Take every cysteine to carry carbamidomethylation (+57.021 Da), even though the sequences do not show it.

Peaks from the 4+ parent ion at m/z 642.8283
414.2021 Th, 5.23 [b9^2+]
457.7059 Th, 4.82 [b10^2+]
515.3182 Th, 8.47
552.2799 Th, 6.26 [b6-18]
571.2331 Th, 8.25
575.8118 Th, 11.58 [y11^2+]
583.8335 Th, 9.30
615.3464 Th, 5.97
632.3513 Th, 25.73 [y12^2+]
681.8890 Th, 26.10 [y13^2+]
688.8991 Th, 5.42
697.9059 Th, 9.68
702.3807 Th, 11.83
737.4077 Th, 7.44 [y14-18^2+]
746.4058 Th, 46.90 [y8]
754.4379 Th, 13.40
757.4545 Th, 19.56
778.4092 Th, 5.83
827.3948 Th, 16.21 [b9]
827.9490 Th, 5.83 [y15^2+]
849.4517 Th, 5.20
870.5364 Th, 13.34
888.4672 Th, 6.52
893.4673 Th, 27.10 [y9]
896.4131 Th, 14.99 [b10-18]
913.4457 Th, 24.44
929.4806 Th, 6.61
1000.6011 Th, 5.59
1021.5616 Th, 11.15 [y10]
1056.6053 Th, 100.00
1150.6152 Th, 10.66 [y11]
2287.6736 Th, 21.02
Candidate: GAKPESAADSYEVLEKFN(+0.98)GASLVGK
Confidence: 75%
Alternatives: none found
Neutral mass: 2567.284 Da

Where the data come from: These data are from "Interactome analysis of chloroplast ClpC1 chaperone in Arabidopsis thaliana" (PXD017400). The material is from Arabidopsis thaliana. The sample: material: rosette leaf, StrepTactin affinity eluate. The proteins underwent trypsin digestion. The measurements were made on Q Exactive.